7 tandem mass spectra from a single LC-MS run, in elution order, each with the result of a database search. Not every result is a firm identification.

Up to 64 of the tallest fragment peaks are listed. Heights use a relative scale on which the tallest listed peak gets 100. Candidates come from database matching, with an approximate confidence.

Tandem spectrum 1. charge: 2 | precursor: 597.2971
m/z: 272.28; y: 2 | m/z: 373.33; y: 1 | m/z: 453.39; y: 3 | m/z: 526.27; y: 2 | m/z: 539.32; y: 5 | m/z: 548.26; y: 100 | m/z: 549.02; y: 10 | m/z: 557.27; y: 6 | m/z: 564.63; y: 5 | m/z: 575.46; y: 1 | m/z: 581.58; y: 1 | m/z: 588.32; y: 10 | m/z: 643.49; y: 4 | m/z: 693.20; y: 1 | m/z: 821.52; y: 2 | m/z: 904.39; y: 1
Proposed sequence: (tmt)-PGS(ph)AAQTPR
Conf.: likely, 80%
Not ruled out: something unlisted (long shot, 20%)
Annotated peaks:
mz,ion
272.28,y2+
373.33,y3+
453.39,b3-H3PO4+
548.26,precursor-H3PO4++
588.32,precursor-H2O++
643.49,y6+
821.52,b6+

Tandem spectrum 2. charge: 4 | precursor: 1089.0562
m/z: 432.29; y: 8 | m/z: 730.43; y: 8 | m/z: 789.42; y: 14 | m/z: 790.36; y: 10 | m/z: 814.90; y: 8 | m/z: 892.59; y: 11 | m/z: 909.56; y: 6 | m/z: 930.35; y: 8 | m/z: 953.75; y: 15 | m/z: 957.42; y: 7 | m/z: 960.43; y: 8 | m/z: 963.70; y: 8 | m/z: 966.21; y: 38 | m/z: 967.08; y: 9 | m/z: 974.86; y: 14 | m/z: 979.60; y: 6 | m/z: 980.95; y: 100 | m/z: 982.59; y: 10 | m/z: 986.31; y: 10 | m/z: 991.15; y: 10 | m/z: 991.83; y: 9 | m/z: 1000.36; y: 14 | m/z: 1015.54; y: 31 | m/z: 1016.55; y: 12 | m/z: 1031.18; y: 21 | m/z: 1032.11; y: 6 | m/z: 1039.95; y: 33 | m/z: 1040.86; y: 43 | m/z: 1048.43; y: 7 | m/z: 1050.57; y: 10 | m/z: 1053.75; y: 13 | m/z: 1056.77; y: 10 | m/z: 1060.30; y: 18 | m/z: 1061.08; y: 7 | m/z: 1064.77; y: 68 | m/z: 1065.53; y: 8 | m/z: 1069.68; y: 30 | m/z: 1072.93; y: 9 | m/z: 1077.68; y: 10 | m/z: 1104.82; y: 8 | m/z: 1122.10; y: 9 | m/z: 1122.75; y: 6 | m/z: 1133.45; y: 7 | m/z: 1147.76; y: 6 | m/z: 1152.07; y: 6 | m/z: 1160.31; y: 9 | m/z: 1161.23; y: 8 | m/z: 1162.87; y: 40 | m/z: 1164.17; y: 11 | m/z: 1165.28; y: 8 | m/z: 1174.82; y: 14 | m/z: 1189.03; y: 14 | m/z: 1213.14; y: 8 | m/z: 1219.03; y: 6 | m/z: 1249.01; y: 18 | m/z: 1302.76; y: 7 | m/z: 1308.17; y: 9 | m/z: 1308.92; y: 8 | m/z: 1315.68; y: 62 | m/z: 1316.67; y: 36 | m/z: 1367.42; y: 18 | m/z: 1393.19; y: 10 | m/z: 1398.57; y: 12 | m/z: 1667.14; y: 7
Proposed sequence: (tmt)-SDAAPAASDSK(tmt)PSSAEPAPSSK(tmt)ET(ph)PAASEAPSSAAK(tmt) at M+1
Conf.: long shot, 30%
Not ruled out: (tmt)-SDAAPAASDSK(tmt)PSSAEPAPS(ph)SK(tmt)ETPAASEAPSSAAK(tmt) at M+1 (long shot, 15%); (tmt)-SDAAPAASDSK(tmt)PSSAEPAPSS(ph)K(tmt)ETPAASEAPSSAAK(tmt) at M+1 (long shot, 15%); (tmt)-SDAAPAASDSK(tmt)PSS(ph)AEPAPSSK(tmt)ETPAASEAPSSAAK(tmt) at M+1 (long shot, 10%); something unlisted (long shot, 30%)
The fragments leave the site open.
Annotated peaks, taking the likeliest candidate:
mz,ion
432.29,b2+
730.43,b11++
789.42,y6+
966.21,b16++
1015.54,b9+
1016.55,b9+ iso1
1040.86,b18-H2O++
1064.77,precursor-H3PO4++++
1122.10,b28+++
1147.76,y10+
1162.87,y19++ or y20-H3PO4++
1315.68,y12+
1316.67,y12+ iso1

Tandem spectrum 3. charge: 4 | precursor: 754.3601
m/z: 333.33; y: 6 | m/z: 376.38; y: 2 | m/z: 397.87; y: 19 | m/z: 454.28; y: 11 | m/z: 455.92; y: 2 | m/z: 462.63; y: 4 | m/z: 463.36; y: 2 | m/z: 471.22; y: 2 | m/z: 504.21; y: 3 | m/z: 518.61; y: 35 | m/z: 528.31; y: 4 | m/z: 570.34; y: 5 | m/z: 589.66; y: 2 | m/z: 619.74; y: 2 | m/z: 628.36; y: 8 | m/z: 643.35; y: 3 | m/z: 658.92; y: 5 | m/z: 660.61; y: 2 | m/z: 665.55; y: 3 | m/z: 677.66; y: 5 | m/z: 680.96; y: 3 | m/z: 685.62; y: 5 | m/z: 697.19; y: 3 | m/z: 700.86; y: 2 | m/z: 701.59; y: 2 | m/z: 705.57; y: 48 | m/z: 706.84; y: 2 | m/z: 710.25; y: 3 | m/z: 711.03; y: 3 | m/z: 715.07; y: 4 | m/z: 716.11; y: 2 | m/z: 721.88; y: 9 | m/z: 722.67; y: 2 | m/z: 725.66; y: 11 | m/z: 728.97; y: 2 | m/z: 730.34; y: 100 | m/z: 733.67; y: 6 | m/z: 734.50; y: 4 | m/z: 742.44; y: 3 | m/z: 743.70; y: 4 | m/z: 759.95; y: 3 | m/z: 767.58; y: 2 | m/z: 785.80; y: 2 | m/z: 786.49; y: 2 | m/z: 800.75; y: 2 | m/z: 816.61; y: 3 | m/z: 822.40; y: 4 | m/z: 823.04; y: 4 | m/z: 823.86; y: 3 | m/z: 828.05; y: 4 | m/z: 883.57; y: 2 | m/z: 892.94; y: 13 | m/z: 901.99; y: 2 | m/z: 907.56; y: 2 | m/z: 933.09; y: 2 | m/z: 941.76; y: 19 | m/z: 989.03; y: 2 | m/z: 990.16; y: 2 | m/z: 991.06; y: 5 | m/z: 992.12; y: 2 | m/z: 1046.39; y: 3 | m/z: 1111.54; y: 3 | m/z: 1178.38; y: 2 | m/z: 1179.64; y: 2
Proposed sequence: (tmt)-VAAGHELQPLAIVDQRPS(ph)SRAS(ph)S(ph)R
Conf.: long shot, 25%
Not ruled out: (tmt)-VAAGHELQPLAIVDQRPS(ph)S(ph)RAS(ph)SR (long shot, 25%); (tmt)-VAAGHELQPLAIVDQRPS(ph)S(ph)RASS(ph)R (long shot, 25%); (tmt)-VAAGHELQPLAIVDQRPSS(ph)RAS(ph)S(ph)R (long shot, 20%)
The fragments leave the site open.
Annotated peaks, taking the likeliest candidate:
mz,ion
397.87,b6++
454.28,b7++
518.61,b8++
528.31,b4+
628.36,y15+++ or y16-H3PO4+++
665.55,b5+
730.34,precursor-H3PO4++++
892.94,y15-H3PO4++
907.56,b7+

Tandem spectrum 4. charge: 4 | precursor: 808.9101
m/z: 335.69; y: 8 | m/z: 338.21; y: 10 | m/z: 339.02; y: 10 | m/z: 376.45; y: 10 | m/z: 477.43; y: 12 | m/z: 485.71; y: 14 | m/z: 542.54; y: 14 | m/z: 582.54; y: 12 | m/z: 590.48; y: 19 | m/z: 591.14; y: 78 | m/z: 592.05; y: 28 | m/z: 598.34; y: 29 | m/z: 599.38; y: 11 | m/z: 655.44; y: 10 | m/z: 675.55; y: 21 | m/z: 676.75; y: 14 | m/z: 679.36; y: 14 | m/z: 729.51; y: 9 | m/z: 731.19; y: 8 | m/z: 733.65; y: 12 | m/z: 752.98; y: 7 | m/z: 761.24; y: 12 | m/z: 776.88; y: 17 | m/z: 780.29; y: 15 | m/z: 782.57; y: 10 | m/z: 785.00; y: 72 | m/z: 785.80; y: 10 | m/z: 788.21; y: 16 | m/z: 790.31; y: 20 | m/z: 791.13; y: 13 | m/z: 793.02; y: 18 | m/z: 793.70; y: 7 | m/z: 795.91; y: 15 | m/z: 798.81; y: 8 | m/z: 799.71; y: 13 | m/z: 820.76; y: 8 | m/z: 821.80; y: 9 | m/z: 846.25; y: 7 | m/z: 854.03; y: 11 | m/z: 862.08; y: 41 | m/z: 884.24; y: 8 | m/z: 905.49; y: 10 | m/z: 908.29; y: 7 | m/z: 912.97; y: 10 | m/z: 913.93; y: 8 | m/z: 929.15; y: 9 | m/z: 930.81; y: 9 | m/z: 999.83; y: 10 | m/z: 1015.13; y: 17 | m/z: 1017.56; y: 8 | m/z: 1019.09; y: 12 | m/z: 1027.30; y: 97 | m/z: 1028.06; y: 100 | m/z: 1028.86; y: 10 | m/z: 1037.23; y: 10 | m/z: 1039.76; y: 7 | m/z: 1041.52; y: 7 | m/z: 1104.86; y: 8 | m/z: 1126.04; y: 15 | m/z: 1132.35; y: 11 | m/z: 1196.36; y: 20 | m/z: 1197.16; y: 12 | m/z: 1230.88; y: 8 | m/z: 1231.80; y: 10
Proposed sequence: (tmt)-WIEGTNHEISSLPETEPLQS(ph)PTTK(tmt)
Conf.: likely, 80%
Not ruled out: something unlisted (long shot, 20%)
Annotated peaks:
mz,ion
338.21,y4++
376.45,y1+
477.43,y2+
485.71,y6++
591.14,y8++
655.44,b9++ or y9++
675.55,y4+
798.81,b12++
1019.09,y16++
1027.30,b16++
1132.35,b18++
1196.36,b19++ or b8+
1230.88,b20-H3PO4++

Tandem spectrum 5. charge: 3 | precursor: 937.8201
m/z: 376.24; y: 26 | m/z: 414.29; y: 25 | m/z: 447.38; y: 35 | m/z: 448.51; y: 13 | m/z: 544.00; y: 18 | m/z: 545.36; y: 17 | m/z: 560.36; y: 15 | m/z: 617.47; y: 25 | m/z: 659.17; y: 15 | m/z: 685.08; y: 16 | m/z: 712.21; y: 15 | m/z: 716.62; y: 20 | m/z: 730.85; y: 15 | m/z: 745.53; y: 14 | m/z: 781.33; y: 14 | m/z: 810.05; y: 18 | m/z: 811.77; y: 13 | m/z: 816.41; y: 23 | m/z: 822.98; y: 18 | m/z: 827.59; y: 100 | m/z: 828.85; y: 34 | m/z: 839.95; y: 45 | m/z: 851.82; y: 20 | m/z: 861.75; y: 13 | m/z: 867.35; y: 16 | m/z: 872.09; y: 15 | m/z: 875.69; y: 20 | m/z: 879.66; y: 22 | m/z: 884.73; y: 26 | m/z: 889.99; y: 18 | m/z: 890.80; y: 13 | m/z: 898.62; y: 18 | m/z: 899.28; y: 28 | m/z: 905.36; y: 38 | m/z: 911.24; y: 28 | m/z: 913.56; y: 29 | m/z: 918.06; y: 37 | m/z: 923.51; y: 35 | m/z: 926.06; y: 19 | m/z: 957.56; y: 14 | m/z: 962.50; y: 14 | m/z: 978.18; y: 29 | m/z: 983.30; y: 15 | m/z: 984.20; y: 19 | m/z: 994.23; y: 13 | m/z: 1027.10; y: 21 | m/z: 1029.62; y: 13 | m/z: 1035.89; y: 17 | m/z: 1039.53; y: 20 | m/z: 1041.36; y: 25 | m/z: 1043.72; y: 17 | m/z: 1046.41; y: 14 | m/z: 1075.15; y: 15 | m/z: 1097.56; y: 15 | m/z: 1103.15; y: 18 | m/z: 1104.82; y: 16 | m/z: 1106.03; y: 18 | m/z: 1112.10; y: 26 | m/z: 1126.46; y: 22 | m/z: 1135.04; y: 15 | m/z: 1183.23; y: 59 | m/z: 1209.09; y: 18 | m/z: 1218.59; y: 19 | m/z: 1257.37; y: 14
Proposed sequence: (tmt)-ESVSLAGT(ph)PSDETLATDPLGLAK(tmt) at M+1
Conf.: toss-up, 50%
Not ruled out: (tmt)-ESVSLAGTPS(ph)DETLATDPLGLAK(tmt) at M+1 (long shot, 25%); (tmt)-ESVSLAGTPSDET(ph)LATDPLGLAK(tmt) at M+1 (long shot, 15%)
The fragments leave the site open.
Annotated peaks, taking the likeliest candidate:
mz,ion
376.24,y1+
414.29,y6++
447.38,y2+
448.51,y2+ iso1
545.36,b3+
560.36,y3+
617.47,y4+
745.53,b5+
816.41,b6+
827.59,y6+
839.95,b14-H2O++
884.73,b15++
1043.72,y8+
1097.56,b19++
1183.23,y21++

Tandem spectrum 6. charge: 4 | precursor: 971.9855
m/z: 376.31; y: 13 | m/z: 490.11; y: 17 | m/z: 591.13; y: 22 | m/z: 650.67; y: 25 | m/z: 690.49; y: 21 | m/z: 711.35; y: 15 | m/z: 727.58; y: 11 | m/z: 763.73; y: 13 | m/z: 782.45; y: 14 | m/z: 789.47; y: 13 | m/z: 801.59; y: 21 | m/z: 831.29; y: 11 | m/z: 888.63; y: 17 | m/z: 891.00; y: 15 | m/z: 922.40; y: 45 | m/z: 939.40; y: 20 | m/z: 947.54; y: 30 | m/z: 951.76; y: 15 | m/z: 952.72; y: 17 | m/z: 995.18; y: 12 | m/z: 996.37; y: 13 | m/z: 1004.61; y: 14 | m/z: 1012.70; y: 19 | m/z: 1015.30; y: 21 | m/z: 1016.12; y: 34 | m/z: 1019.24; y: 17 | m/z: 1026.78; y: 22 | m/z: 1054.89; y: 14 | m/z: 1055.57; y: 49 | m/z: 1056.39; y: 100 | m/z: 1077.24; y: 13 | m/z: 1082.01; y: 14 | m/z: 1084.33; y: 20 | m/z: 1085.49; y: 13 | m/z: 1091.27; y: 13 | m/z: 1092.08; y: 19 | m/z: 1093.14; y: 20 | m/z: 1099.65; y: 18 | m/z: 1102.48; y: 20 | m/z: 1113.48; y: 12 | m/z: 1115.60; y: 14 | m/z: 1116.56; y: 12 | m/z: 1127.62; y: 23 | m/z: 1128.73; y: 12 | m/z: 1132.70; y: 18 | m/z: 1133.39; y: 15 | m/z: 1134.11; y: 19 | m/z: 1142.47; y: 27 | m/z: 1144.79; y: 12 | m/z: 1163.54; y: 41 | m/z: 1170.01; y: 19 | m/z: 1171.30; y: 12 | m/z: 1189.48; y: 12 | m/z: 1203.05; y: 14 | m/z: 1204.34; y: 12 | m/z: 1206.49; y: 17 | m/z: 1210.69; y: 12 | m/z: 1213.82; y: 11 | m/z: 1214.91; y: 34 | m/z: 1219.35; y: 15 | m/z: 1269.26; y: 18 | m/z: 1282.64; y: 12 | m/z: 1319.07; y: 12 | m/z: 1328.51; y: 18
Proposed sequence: (tmt)-LQSTEFS(ph)PSGSEAGSPGLQIYPYEM(ox)LVVTNK(tmt) at M+1
Conf.: long shot, 30%
Not ruled out: (tmt)-LQS(ph)TEFSPSGSEAGSPGLQIYPYEM(ox)LVVTNK(tmt) at M+1 (long shot, 25%); (tmt)-LQST(ph)EFSPSGSEAGSPGLQIYPYEM(ox)LVVTNK(tmt) at M+1 (long shot, 15%); (tmt)-LQSTEFSPSGSEAGS(ph)PGLQIYPYEM(ox)LVVTNK(tmt) at M+1 (long shot, 10%); something unlisted (long shot, 20%)
The fragments leave the site open.
Annotated peaks, taking the likeliest candidate:
mz,ion
376.31,y1+
490.11,y2+
690.49,y4+
789.47,y5+
801.59,y11++
922.40,y13++
947.54,precursor-H3PO4++++
1055.57,y16++
1093.14,b20-H3PO4++
1102.48,b7+
1127.62,y18++
1163.54,y19++
1214.91,b21-H2O++

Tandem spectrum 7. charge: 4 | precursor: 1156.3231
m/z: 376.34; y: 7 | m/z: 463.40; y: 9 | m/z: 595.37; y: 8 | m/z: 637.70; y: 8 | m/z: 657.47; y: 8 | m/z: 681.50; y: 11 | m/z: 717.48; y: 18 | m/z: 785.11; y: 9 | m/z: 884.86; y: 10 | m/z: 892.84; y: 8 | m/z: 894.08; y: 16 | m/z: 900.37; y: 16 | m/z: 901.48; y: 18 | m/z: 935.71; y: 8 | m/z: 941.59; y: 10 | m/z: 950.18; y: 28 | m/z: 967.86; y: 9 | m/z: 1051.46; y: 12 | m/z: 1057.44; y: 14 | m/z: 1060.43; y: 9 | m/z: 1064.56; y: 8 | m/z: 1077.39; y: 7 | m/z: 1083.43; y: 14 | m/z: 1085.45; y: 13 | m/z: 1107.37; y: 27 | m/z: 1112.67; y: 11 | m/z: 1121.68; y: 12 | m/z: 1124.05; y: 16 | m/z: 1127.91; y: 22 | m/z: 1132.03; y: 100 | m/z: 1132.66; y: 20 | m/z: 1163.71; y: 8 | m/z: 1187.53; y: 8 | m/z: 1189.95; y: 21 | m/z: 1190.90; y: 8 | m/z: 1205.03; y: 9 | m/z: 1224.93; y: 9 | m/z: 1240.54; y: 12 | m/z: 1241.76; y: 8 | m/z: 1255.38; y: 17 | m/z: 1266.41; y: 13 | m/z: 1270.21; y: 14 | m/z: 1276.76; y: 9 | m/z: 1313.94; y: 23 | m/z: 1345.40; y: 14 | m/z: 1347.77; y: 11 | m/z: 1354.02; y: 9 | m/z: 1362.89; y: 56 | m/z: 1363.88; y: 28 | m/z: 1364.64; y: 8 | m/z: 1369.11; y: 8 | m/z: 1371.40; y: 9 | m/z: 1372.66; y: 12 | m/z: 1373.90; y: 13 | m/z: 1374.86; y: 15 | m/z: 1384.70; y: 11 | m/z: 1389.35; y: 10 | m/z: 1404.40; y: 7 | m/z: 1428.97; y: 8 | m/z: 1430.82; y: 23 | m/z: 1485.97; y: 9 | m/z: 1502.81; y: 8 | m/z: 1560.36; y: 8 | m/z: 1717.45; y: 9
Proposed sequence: (tmt)-AEHIC(cam)TYSLS(ph)PSELPVASVEK(tmt)DS(ph)PESPFEVIIDK(tmt) at M+1
Conf.: long shot, 35%
Not ruled out: (tmt)-AEHIC(cam)TYS(ph)LSPSELPVASVEK(tmt)DS(ph)PESPFEVIIDK(tmt) at M+1 (long shot, 15%); (tmt)-AEHIC(cam)TYSLS(ph)PSELPVAS(ph)VEK(tmt)DSPESPFEVIIDK(tmt) at M+1 (long shot, 10%); (tmt)-AEHIC(cam)TYSLSPS(ph)ELPVASVEK(tmt)DS(ph)PESPFEVIIDK(tmt) at M+1 (long shot, 5%); something unlisted (long shot, 35%)
The fragments leave the site open.
Annotated peaks, taking the likeliest candidate:
mz,ion
376.34,y1+
595.37,y8++
717.48,y4+
785.11,b11++
900.37,b14-H3PO4++
941.59,b6+
1077.39,b18-H3PO4++
1083.43,b17++ or b25-H3PO4+++
1132.03,precursor-H3PO4++++
1163.71,a8+
1189.95,y8+
1190.90,y8+ iso1
1240.54,b20++
1276.76,y9+
1313.94,y20-H3PO4++ or y19++
1362.89,y20++
1502.81,y11+
1560.36,b23++

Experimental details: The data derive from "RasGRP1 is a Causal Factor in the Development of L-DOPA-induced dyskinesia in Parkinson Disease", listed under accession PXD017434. Sample source (organism): Mus musculus. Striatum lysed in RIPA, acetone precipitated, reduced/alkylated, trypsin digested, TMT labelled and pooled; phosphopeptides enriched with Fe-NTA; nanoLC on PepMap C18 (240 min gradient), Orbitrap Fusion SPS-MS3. The sample: material: striatum; treatment: L-DOPA; extract: phosphopeptide enrichment (Fe-NTA). Proteolysis: trypsin. MS2 spectra: CID, acquired on Orbitrap Fusion. MS2 resolution: low (0.5 m/z tolerance).